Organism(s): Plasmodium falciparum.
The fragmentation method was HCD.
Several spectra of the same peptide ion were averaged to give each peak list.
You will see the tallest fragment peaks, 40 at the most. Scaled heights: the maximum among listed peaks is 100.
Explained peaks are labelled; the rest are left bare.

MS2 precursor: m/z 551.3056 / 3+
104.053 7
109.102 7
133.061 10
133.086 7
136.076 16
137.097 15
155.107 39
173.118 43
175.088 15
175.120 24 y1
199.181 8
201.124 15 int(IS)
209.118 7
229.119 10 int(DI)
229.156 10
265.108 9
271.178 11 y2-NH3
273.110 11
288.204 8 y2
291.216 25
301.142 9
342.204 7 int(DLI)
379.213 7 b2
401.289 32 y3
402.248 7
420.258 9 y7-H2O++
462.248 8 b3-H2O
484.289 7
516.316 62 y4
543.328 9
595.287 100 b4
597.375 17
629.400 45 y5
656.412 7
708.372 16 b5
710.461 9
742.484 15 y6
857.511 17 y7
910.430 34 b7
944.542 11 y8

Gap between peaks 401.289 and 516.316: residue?
The step is 115.027; aspartate (D) has residue mass 115.027 and matches it.

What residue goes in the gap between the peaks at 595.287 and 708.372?
The observed gap, 113.085, agrees with the residue mass of leucine or isoleucine (L/I), 113.084.

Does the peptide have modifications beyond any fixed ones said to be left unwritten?
Yes, it is modified: an iTRAQ 4-plex tag on the N-terminus.

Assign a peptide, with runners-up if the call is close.
(+144.10)-SFTDISDLIDILR
Match confidence: high

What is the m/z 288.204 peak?
What appears at m/z 288.204 is y2, namely the last 2 residues (LR), charge 1+.

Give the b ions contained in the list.
b2, b4, b5 and b7.

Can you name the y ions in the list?
y1, y2, y3, y4, y5, y6, y7 and y8.